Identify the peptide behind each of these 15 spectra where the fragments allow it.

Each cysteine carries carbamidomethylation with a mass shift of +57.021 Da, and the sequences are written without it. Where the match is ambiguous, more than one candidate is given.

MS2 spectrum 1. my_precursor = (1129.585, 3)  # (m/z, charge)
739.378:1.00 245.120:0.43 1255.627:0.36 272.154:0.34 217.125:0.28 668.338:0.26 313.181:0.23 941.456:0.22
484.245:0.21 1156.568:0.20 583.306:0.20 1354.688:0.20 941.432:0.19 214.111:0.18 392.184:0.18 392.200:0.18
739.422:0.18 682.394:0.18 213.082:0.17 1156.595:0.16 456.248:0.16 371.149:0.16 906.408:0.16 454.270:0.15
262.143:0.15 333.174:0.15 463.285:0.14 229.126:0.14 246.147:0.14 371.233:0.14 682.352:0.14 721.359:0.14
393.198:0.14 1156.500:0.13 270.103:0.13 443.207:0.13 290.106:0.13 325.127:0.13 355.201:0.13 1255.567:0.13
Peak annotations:
mz,ion
682.352,y6+
739.378,y7+
941.432,y9+
1255.567,y12+
229.126,y2-NH3+
721.359,y7-H2O+
484.245,b5-H2O+
583.306,b6-H2O+
Matches: {"TETGLVVNVPFFVNEGDTLVVNTSDGSYVSRA": 0.60, "another sequence or form": 0.40}

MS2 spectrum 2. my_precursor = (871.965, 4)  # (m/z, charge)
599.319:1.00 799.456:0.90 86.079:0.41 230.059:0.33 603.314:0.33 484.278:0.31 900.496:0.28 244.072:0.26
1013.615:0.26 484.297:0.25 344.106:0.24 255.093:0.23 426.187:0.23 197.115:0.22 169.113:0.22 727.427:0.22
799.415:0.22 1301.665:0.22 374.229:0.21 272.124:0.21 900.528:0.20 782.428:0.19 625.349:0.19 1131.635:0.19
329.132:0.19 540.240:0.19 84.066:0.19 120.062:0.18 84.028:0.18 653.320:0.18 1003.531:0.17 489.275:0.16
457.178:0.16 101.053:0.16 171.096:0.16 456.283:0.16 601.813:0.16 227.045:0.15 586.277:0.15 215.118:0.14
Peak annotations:
mz,ion
489.275,y4+
603.314,y5+
799.415,y7+
900.496,y8+
484.297,b4+
599.319,b5+
727.427,b6+
1003.531,b8+
601.813,b10++
1301.665,b11+
586.277,y5-NH3+
456.283,LVDK internal
Matches: {"DRLVDKFEQAVNDGDQDQIATLLTPVNDNLK": 0.90}
Mods: none
Share of listed intensity explained: 33%
Taxon: Bacillus subtilis

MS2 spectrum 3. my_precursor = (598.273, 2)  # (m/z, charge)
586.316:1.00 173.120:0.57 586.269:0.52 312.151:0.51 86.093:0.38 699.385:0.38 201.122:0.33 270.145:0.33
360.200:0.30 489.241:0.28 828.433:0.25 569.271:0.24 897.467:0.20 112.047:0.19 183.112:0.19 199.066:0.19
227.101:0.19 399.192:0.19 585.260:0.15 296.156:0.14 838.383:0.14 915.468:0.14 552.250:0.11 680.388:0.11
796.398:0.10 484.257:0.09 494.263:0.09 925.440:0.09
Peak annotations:
mz,ion
360.200,y3+
489.241,y4+
699.385,y6+
828.433,y7+
915.468,y8+
569.271,y5-NH3+
897.467,y8-H2O+
183.112,b2-H3PO4+
270.145,b3-H3PO4+
399.192,b4-H3PO4+
Matches: {"S[Phospho]LSELPENAR": 0.90, "SLS[Phospho]ELPENAR": 0.10}
Mods: phosphorylation on S1
Share of listed intensity explained: 34%
Taxon: Bacillus subtilis

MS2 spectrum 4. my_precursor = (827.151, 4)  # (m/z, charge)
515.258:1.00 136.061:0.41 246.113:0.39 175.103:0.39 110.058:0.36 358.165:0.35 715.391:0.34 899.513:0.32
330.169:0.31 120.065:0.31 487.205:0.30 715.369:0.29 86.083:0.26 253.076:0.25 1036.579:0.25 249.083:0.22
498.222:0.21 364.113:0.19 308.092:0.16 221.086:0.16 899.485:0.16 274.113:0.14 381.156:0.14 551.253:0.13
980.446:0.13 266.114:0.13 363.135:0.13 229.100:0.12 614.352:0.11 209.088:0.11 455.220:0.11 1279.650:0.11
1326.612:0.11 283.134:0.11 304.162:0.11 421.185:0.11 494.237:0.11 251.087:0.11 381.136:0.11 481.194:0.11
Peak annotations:
mz,ion
515.258,y4+
715.369,y6+
899.485,y8+
1279.650,y11+
980.446,b8+
498.222,y4-NH3+
494.237,LQHD internal
Matches: {"[Gln->pyro-Glu]-QFVELQHDYNSYFCIVDQHAITVPQDR": 0.60, "another sequence or form": 0.40}

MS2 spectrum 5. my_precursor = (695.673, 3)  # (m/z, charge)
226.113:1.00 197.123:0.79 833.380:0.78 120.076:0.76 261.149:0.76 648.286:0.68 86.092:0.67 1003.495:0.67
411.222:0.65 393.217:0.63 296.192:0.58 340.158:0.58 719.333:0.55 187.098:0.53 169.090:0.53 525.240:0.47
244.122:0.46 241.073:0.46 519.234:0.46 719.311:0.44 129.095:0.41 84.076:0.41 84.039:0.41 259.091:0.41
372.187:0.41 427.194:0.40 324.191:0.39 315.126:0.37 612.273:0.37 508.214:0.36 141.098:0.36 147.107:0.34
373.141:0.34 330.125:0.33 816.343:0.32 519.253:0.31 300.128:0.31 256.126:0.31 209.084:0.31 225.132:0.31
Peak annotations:
mz,ion
519.234,y4+
648.286,y5+
719.311,y6+
833.380,y7+
324.191,b3+
411.222,b4+
372.187,y3-H2O+
816.343,y7-NH3+
393.217,b4-H2O+
296.192,a3+
256.126,SPA internal
300.128,GNQ internal
315.126,NAE internal
340.158,PAGN internal
525.240,PAGNQG internal
Matches: {"[Gln->pyro-Glu]-QLVSPAGNQGFGLNAEEENK": 0.90}
Mods: cyclisation to pyroglutamate on the N-terminus
Share of listed intensity explained: 38%
Taxon: Bacillus subtilis

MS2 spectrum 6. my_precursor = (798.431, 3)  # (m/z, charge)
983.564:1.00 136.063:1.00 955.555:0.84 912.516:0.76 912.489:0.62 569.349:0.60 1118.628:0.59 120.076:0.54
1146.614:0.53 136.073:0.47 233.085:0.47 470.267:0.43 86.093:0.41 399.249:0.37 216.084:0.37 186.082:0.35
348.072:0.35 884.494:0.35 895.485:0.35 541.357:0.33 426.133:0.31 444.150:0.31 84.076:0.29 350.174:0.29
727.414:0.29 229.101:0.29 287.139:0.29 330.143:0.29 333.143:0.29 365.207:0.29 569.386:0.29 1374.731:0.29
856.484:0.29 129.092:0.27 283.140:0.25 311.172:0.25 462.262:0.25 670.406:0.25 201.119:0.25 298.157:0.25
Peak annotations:
mz,ion
470.267,b4+
569.349,b5+
727.414,b7+
912.489,b9+
670.406,y6-NH3+
884.494,a9+
86.093,imm L/I
136.073,imm Y
Matches: {"RIEAVTGQGAYVEMNSQISVLK": 0.60, "another sequence or form": 0.40}

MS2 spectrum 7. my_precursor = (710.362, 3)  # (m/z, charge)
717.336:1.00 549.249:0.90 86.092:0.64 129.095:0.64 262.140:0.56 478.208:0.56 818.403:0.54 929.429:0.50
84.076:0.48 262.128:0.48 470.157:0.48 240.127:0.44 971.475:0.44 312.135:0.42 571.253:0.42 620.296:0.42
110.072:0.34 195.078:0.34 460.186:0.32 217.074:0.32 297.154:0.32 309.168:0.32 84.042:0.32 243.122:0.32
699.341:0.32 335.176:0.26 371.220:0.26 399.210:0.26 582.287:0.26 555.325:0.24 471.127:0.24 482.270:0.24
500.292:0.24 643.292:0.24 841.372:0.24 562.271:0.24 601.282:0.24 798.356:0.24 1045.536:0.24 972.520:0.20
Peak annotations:
mz,ion
262.140,y2+
478.208,y4+
549.249,y5+
620.296,y6+
717.336,y7+
818.403,y8+
1045.536,y10+
971.475,b8+
699.341,y7-H2O+
929.429,y9-NH3+
482.270,b4-H2O+
Matches: {"LKEENDLELVQTPAATDDK": 0.90}
Mods: none
Share of listed intensity explained: 37%
Taxon: Bacillus subtilis

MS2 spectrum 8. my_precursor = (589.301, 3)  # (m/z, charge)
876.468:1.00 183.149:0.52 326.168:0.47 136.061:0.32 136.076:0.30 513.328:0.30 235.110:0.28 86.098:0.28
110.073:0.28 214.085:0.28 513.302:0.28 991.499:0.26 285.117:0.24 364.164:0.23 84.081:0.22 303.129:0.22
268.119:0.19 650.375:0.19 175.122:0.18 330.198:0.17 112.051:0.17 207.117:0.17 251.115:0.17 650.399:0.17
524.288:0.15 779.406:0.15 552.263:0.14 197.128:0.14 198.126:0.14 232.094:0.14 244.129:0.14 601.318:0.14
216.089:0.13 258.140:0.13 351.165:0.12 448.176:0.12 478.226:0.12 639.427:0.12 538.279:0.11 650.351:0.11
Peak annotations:
mz,ion
175.122,y1+
650.375,y5+
779.406,y6+
876.468,y7+
991.499,y8+
601.318,y10++
232.094,b3+
303.129,b4+
214.085,b3-H2O+
285.117,b4-H2O+
448.176,b5-H2O+
197.128,VP internal
235.110,AY internal
364.164,PEH internal
552.263,PIDPE internal
86.098,imm L/I
110.073,imm H
136.076,imm Y
Matches: {"SGSAYVPIDPEHPIQR": 0.99}
Mods: none
Share of listed intensity explained: 51%
Taxon: Bacillus subtilis

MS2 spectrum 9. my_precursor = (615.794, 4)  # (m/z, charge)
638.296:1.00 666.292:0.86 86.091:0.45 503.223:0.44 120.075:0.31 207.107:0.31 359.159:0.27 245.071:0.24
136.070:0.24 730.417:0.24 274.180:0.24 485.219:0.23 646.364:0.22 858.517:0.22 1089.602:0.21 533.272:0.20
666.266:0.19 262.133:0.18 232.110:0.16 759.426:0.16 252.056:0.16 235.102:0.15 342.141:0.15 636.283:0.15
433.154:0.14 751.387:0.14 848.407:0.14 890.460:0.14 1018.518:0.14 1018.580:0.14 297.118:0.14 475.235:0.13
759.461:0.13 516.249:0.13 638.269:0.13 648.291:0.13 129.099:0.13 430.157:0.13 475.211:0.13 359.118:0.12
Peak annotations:
mz,ion
533.272,y4+
646.364,y5+
759.426,y6+
858.517,y7+
1018.518,y8+
503.223,b5+
666.292,b6+
359.159,y3-H2O+
516.249,y4-NH3+
342.141,b3-NH3+
485.219,b5-H2O+
648.291,b6-H2O+
848.407,b8-H2O+
638.296,a6+
430.157,DENA internal
Matches: {"RSDGSYISFDENACVIIRDDK": 0.90}
Mods: only the fixed ones
Share of listed intensity explained: 48%
Taxon: Bacillus subtilis

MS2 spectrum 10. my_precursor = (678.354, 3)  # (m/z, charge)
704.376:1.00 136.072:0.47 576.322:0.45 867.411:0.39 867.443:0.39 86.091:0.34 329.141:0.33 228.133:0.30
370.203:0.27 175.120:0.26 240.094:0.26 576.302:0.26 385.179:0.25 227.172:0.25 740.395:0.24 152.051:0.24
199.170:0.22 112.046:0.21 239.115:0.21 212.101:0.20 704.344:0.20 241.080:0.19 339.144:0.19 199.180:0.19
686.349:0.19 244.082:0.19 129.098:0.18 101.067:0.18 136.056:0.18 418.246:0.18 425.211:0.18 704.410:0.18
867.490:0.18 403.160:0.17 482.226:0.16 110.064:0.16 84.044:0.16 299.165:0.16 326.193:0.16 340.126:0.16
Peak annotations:
mz,ion
175.120,y1+
418.246,y4+
576.302,y6+
704.376,y8+
867.443,y9+
227.172,b2+
740.395,b7+
686.349,y8-H2O+
425.211,y9-H2O++
199.180,a2+
84.044,imm E-H2O
Matches: {"LINAAQEAVQQYGAGTGSVR": 0.90}
Mods: none
Share of listed intensity explained: 33%
Taxon: Bacillus subtilis

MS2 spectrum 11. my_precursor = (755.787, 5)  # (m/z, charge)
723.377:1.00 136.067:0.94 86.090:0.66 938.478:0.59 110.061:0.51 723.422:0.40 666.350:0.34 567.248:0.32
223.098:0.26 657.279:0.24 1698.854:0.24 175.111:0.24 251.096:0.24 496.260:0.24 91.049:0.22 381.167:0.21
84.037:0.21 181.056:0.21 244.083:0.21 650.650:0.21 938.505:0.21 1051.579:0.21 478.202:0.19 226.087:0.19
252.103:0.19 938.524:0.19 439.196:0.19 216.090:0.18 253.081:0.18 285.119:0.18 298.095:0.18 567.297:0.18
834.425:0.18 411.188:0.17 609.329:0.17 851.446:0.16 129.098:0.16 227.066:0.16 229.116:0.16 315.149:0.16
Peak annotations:
mz,ion
496.260,y4+
609.329,y5+
666.350,y6+
723.377,y7+
851.446,y8+
439.196,b4+
567.248,b5+
938.478,b8+
1698.854,b14+
650.650,b16+++
834.425,y8-NH3+
Matches: {"SVDHQKKDEIIEEFHNIAIAQDYISQGGLSYAR": 0.90}
Mods: none
Share of listed intensity explained: 33%
Taxon: Bacillus subtilis

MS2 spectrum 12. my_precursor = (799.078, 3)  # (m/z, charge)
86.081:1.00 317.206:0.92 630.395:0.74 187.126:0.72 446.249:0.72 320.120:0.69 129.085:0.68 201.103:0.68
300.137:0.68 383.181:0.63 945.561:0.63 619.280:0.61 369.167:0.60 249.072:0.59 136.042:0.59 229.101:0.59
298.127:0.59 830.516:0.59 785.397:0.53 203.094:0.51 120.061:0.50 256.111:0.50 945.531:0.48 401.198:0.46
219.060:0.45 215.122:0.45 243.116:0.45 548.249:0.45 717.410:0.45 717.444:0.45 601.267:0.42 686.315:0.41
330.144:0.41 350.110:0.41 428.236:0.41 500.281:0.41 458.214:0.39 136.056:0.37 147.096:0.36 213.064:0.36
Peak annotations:
mz,ion
630.395,y6+
717.410,y7+
830.516,y8+
945.531,y9+
401.198,b4+
548.249,b5+
619.280,b6+
215.122,y4-NH3++
601.267,b6-H2O+
785.397,b8-CH4SO+
Matches: {"ADLTM[Oxidation]AMVNSGETIDLSAIEGIK": 0.60, "another sequence or form": 0.40}

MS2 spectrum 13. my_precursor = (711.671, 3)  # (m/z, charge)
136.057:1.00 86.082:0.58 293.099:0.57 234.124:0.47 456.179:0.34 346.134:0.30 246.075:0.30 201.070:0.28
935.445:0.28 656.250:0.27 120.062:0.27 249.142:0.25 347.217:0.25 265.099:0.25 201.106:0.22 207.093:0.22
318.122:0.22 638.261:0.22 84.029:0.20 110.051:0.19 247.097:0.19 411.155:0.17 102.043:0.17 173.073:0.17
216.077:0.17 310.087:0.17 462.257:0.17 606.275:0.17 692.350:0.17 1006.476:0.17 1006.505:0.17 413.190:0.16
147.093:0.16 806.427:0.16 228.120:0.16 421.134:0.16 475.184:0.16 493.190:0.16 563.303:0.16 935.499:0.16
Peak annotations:
mz,ion
462.257,y4+
563.303,y5+
692.350,y6+
935.445,y8+
1006.476,y9+
493.190,b4+
656.250,b5+
346.134,b3-H2O+
475.184,b4-H2O+
Matches: {"EAYEYIMNLAENETDLSK": 0.90}
Mods: none
Share of listed intensity explained: 18%
Taxon: Bacillus subtilis

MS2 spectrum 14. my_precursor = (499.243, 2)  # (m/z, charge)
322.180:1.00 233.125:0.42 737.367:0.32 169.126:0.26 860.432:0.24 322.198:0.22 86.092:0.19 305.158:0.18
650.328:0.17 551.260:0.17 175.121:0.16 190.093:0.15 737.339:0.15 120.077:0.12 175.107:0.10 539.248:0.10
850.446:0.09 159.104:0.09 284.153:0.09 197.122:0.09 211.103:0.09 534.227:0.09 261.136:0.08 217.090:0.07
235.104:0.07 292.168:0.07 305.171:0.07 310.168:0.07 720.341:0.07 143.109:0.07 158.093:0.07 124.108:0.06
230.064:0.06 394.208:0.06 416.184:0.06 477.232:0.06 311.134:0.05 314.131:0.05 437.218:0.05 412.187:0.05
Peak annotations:
mz,ion
175.121,y1+
437.218,y3+
551.260,y4+
650.328,y5+
737.367,y6+
850.446,y7+
158.093,y1-NH3+
305.158,y2-NH3+
534.227,y4-NH3+
720.341,y6-NH3+
416.184,SVND internal
Matches: {"M[Oxidation]ISVNDFR": 0.99}
Mods: oxidation on M1
Share of listed intensity explained: 25%
Taxon: Bacillus subtilis

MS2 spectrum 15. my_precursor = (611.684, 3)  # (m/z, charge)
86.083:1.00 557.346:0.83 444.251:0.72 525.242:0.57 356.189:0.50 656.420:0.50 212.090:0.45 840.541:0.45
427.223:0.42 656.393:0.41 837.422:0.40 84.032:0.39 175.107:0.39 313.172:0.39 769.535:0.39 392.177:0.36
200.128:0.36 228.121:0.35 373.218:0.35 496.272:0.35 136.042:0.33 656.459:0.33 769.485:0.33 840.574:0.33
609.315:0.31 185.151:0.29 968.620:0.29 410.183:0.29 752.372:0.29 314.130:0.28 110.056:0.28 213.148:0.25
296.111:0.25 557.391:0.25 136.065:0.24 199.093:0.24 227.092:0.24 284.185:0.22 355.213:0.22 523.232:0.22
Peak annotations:
mz,ion
373.218,y3+
444.251,y4+
557.346,y5+
656.420,y6+
769.485,y7+
840.541,y8+
752.372,b7+
355.213,y3-H2O+
356.189,y3-NH3+
427.223,y4-NH3+
Matches: {"INPESPNIQAIVIAPTR": 0.90}
Mods: none
Share of listed intensity explained: 31%
Taxon: Bacillus subtilis

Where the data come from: Sampled organism(s): Bacillus subtilis. Cleaved with trypsin. Run on TripleTOF 5600.